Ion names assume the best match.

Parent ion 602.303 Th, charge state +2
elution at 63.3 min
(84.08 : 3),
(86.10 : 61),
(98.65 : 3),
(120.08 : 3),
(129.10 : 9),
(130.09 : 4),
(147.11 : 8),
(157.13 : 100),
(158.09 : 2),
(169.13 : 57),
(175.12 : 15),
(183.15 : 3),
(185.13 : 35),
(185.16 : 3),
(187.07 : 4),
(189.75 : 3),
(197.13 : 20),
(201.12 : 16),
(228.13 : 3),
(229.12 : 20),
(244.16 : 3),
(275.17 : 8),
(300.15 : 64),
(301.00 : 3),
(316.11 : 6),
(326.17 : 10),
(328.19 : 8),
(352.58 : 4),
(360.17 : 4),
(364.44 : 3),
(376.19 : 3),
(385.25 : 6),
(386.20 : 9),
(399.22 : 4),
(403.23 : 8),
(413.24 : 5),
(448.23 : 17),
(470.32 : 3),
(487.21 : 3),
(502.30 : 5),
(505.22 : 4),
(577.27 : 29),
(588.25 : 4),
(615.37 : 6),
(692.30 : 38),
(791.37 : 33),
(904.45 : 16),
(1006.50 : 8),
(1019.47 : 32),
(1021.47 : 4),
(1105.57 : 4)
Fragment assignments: 175.12 is y1 +R, 448.23 is y4 +AMA, 577.27 is y5 +E, 692.30 is y6 +D, 791.37 is y7 +V, 904.45 is y8 +L, 1019.47 is y9 +D, 185.13 is b2 +AI, 300.15 is b3 +D, 413.24 is b4 +L, 158.09 is y1-NH3, 360.17 is y3-NH3, 157.13 is a2, 385.25 is a4, 201.12 is int. ID-CO, 229.12 is int. ID, 316.11 is int. DEA, 328.19 is int. DLV, 86.10 is L/I immonium
Putative peptide: AIDLVDEAMAR
How sure: 99%
Mods: none
Bond coverage: 7 of 10
Protein: Chaperone protein ClpB (clpB, A0A0K2GCG7)
Location: 389-399
Protein's organism: Nitrospira moscoviensis
Precursor neutral mass: 1202.591 Da

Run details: Taxonomy: Nitrospira moscoviensis. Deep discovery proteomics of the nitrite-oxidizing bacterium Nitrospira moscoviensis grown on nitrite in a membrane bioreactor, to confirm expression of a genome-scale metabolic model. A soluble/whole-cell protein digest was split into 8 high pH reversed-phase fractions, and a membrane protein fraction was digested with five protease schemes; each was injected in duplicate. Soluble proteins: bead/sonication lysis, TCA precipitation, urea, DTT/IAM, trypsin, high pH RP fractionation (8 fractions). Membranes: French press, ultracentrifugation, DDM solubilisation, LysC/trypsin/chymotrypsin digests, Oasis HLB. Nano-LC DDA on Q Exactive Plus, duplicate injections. The sample: run type: fraction series; strain: M-1; genome: NZ_CP011801.1; material: cells; medium: NOB mineral salts medium with nitrite; setting: membrane bioreactor, steady state; extract: soluble protein fraction, high pH reversed-phase fractionated; fraction: high pH fraction 2. enzyme=trypsin.